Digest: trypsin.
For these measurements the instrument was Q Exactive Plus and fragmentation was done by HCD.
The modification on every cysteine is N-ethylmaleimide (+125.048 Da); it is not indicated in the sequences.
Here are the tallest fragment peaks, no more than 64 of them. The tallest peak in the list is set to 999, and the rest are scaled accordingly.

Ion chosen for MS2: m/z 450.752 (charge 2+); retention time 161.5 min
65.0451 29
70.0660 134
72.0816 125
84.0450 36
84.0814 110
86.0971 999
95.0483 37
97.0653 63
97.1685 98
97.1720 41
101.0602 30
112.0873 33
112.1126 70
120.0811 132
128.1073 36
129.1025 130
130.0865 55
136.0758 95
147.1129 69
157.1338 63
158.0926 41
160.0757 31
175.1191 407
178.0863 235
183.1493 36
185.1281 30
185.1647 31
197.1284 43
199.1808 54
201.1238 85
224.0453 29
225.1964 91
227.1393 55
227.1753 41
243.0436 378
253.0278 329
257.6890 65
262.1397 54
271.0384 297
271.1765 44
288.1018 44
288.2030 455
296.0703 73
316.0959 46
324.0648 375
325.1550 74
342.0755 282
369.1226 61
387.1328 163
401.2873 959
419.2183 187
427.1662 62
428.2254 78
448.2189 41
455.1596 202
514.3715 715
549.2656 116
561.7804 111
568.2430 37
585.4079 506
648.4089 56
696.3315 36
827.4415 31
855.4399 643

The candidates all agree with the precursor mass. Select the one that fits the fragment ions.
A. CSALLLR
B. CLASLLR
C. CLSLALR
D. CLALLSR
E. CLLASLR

A, peptide CSALLLR.

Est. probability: 98%
Labelled peaks: 86.10: imm. L/I | 401.29: y_3 | 514.37: y_4 | 585.41: y_5 | 288.20: y_2 | 175.12: y_1 | 387.13: b_3 | 257.69: y_4^2 | 157.13: int AL-CO | 369.12: b_3-H2O | 199.18: int LL-CO | 316.10: b_2 | 288.10: a_2 | 271.18: y_2-NH3 | 158.09: y_1-NH3 | 227.18: int LL | 112.09: imm. R-NH3 | 185.13: int AL